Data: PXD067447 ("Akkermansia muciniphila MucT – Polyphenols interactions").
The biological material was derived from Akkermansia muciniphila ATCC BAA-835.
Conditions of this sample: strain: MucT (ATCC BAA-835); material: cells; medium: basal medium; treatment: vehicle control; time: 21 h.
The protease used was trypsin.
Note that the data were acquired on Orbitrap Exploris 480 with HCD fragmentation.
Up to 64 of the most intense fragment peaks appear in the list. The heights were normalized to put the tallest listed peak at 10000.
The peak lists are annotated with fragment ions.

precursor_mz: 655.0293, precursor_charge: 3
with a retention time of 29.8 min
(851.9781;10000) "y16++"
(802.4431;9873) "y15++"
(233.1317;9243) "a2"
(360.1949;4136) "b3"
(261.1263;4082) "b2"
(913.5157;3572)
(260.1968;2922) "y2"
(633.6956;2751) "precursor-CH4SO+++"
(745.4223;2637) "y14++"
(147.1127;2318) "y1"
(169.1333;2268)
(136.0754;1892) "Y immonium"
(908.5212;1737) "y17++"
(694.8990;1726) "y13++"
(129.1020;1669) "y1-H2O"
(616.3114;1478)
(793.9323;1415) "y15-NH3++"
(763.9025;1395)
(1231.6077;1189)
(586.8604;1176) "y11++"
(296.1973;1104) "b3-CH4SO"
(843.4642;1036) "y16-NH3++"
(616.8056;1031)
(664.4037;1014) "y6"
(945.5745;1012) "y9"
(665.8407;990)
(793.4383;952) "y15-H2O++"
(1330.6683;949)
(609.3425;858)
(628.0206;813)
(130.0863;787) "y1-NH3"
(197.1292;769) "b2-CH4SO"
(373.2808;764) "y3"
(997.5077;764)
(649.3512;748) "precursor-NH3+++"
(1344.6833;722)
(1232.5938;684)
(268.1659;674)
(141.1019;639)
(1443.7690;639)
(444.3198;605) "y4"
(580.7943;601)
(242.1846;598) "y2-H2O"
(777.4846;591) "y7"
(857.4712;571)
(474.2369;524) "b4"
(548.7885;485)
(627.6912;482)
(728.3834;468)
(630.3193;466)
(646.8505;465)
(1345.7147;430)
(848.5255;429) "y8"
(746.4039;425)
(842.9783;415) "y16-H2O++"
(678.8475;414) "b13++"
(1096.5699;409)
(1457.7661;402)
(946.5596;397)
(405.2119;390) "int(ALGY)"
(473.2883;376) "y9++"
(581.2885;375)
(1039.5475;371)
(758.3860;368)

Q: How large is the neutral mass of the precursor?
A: With 1.00728 as the proton mass, (m/z − 1.00728) × 3 = 1962.066 Da.

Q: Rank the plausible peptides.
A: M[+15.9949]LVNTTDRAPALGYAILK
Probability correct: 0.99

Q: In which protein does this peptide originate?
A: Uncharacterized protein (Amuc_1656, B2UM31), residues 150 to 167.

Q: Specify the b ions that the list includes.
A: b2, b3, b4 and b13.